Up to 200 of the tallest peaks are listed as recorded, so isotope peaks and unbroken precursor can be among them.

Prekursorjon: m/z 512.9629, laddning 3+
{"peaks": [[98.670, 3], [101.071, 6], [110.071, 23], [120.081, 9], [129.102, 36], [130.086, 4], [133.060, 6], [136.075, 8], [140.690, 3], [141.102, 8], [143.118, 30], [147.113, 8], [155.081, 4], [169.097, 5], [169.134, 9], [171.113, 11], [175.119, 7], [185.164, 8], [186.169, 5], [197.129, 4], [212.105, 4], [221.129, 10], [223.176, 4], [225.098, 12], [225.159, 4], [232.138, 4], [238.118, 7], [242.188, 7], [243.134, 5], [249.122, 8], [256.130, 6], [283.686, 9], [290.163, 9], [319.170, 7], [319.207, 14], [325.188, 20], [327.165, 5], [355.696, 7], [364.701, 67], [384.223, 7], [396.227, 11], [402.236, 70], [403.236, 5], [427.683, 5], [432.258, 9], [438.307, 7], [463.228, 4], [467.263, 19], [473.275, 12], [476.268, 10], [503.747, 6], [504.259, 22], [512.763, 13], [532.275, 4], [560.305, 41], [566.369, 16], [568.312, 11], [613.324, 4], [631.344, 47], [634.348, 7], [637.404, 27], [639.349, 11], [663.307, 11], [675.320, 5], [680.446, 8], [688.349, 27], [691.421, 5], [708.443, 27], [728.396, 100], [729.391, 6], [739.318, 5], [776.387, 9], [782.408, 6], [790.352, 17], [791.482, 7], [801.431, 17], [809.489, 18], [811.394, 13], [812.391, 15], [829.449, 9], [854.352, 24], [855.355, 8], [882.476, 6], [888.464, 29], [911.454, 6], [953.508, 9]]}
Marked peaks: 147.113: y1 +K | 402.236: y4 +PGT | 473.275: y5 +A | 560.305: y6 +S | 631.344: y7 +A | 728.396: y8 +P | 364.701: y8^2 | 829.449: y9 +T | 242.188: b2 +KL | 438.307: b4 +PV | 566.369: b5 +Q | 283.686: b5^2 | 637.404: b6 +A | 319.207: b6^2 | 708.443: b7 +A | 809.489: b8 +T | 129.102: y1-H2O | 130.086: y1-NH3 | 384.223: y4-H2O | 613.324: y7-H2O | 355.696: y8-H2O^2 | 882.476: y10-H2O | 953.508: y11-H2O | 639.349: y14-H2O^2 | 225.159: b2-NH3 | 691.421: b7-NH3 | 791.482: b8-H2O | 680.446: a7 | 141.102: internal-PA-CO | 155.081: internal-PG | 169.097: internal-PA | 169.134: internal-PV-CO | 197.129: internal-PV | 238.118: internal-PAS-H2O | 256.130: internal-PAS | 325.188: internal-PVQ | 327.165: internal-PASA | 396.227: internal-PVQA | 467.263: internal-PVQAA | 568.312: internal-PVQAAT | 101.071: imm Q | 403.236: y4 isotope
Proposed sequence: KLPVQAATPASAPGTK
Match probability: 0.99
Other contenders: -
PTMs: none; Theoretical neutral mass: 1535.8671 Da; Mass error: -0.2 ppm; Explained intensity: 61%; Bonds covered: 11 of 15; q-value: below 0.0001; Source protein: Erythrocyte membrane pfemp3, related protein (TGME49_268580, S8G906); Residues: 40-55; Residues whose order the peaks leave open: K1-L2, P3-V4, P13-T15
Likely co-fragmented peptide: HSLPDGIMR/2 at m/z 513.26, with 175.119: y1 | 225.098: b2 | 476.268: y4 | 688.349: y6 | 801.431: y7 | 888.464: y8

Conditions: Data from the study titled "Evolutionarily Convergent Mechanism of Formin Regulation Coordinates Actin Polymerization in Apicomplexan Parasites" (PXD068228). Organism(s): Toxoplasma gondii ME49. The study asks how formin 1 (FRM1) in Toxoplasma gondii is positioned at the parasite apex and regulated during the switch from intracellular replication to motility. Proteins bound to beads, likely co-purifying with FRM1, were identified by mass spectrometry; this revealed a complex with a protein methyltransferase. Sample details: strain: ME49; extract: in-gel tryptic digest. Proteins were proteolysed with trypsin. Note that the instrument was Orbitrap Eclipse.